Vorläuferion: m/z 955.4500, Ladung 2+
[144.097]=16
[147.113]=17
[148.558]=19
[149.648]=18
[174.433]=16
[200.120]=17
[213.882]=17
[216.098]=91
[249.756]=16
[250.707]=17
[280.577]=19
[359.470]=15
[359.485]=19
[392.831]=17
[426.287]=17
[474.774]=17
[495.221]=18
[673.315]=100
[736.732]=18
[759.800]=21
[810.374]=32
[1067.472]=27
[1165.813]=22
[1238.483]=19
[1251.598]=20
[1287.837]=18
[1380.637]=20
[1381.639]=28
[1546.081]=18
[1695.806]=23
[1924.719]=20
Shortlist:
  TNAGSVEAIQEHPEDANK, highly likely
PTMs: none | Monoisotopic mass: 1908.8813 Da | Precursor error: +2.1 ppm | Share of listed intensity explained: 45% | Backbone bonds with an ion: 7 of 17 | Order not shown by the fragments: T1-N2, A3-V6, A8-I9, Q10-E11, P13-N17
Fragment assignments:
673.32,y6
216.10,b2
810.37,y7
1381.64,y12 isotope
1067.47,y9
1380.64,y12
1251.60,y11
147.11,y1

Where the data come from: The sample was digested using trypsin. Acquisition was done on Q Exactive.